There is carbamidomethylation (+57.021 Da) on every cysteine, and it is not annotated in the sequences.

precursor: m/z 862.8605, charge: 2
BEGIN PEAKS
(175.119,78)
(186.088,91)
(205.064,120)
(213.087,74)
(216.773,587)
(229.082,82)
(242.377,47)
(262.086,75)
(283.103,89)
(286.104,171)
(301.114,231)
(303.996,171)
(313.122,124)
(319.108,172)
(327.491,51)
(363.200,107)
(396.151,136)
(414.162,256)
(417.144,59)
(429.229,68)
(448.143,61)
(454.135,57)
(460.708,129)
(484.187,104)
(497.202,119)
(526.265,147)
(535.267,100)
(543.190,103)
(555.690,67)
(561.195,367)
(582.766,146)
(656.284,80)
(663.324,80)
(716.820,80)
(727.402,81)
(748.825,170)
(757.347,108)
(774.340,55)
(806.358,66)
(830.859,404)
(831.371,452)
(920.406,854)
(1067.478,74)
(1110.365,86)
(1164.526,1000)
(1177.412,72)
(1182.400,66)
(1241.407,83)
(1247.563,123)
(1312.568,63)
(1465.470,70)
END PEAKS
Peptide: [Acetyl]-ADGQM[Oxidation]PFPCHYTSR
How sure: 99%
Other candidates: none
Calculated mass: 1723.7083 Da
Precursor error: -1.1 ppm
Explained intensity: 60%
Bonds covered: 10 of 13
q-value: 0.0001
Fragment annotation: 175.119 is y1 | 363.200 is y3 | 526.265 is y4 | 663.324 is y5 | 920.406 is y7 | 460.708 is y7²⁺ | 1067.478 is y8 | 1164.526 is y9 | 582.766 is y9²⁺ | 656.284 is y10²⁺ | 748.825 is y12²⁺ | 229.082 is b2 | 286.104 is b3 | 414.162 is b4 | 561.195 is b5 | 1247.563 is y10-CH4SO | 396.151 is b4-H2O | 497.202 is b5-CH4SO | 543.190 is b5-H2O | 830.859 is precursor-CH4SO²⁺ | 186.088 is int(GQ) | 301.114 is int(DGQ)

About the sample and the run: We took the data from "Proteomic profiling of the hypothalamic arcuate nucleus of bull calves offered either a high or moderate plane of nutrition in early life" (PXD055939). Species sampled: Bos taurus. The study asks how a high versus moderate plane of nutrition from 2 to 12 weeks of age affects the proteome of the hypothalamic arcuate nucleus in dairy bull calves, in the context of earlier reproductive development. Arcuate nucleus tissue was collected at 12 weeks of age from calves in both diet groups and analysed by label-free proteomics, alongside miRNA and mRNA sequencing. Sample conditions: material: hypothalamic arcuate nucleus. Enzyme: trypsin. The measurements used Q Exactive HF as the mass spectrometer and HCD for fragmentation.